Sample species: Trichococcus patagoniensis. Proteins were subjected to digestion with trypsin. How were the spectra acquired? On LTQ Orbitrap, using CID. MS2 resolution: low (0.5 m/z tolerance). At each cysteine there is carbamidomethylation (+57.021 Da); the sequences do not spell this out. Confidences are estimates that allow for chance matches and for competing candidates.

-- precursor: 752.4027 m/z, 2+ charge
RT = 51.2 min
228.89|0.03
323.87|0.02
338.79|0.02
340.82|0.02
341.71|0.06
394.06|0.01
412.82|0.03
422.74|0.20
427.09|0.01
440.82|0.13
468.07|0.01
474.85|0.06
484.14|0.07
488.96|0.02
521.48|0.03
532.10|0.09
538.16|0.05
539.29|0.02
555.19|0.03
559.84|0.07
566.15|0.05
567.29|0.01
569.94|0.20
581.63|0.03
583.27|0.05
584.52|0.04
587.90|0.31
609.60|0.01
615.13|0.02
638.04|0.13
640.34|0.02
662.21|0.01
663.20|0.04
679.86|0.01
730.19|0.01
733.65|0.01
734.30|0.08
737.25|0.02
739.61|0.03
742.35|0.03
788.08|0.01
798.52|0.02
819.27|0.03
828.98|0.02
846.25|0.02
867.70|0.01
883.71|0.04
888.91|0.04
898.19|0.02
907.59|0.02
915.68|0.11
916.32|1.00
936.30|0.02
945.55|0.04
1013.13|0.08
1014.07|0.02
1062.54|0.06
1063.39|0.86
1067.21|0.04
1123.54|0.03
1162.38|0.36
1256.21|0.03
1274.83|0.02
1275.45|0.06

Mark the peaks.
468.07 = y4+, 615.13 = y5+, 819.27 = y7+, 916.32 = y8+, 1063.39 = y9+, 532.10 = y9++, 1162.38 = y10+, 581.63 = y10++, 1275.45 = y11+, 638.04 = y11++, 228.89 = b2+, 440.82 = b4+, 587.90 = b5+, 742.35 = b7+, 898.19 = y8-H2O+, 323.87 = b3-H2O+, 569.94 = b5-H2O+

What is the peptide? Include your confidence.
{"EVIVFPGFFGYTK": "99%"}

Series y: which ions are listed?
y4, y5, y7, y8, y9, y10 and y11.

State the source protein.
Aspartokinase (C8U37_105124, A0A2T5IN30), residues 175 to 187.